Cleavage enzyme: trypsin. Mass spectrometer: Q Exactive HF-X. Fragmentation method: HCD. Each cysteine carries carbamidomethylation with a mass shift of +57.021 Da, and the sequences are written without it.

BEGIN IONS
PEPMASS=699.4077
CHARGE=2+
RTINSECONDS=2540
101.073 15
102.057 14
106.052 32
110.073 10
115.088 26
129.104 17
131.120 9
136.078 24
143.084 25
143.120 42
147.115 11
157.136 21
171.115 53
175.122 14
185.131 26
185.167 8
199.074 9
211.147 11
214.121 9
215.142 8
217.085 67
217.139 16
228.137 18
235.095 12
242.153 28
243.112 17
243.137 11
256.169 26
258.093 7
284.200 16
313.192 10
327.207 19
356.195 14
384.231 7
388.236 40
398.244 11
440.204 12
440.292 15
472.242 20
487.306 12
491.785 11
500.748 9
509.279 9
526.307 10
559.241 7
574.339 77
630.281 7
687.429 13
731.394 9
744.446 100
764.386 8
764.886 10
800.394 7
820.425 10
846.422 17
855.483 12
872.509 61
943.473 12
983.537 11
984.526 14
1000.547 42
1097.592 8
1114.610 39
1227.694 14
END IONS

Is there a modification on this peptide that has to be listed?
No reportable modification.

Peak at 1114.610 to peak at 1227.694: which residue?
Observed 113.084, residue mass 113.084, matched to leucine or isoleucine (L/I).

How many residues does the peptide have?
Residue count: 14.

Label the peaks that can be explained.
744.446 -> y8+, 574.339 -> y6+, 872.509 -> y9+, 171.115 -> b2+, 143.120 -> a2+, 388.236 -> y4+, 1114.610 -> y11+, 327.207 -> VLN internal, 228.137 -> LN internal, 243.112 -> NQ internal, 284.200 -> b3+, 101.073 -> Q immonium, 356.195 -> LNQ internal, 175.122 -> y1+, 1227.694 -> y12+, 687.429 -> y7+, 487.306 -> y5+, 855.483 -> y9-NH3+, 491.785 -> y10-H2O++, 398.244 -> b4+, 983.537 -> y10-NH3+, 526.307 -> b5+, 313.192 -> VGGV internal, 214.121 -> VGG internal, 509.279 -> b5-NH3+, 1097.592 -> y11-NH3+

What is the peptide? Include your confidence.
AVLNQQGISVGGVR
Confidence: confident, 99%
Next best: nothing close

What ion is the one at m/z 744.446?
That peak, m/z 744.446, is y8+: the last 8 residues (GISVGGVR), charge 1+.

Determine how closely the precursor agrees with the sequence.
By calculation the m/z is 699.3966, which means an error of +15.9 ppm.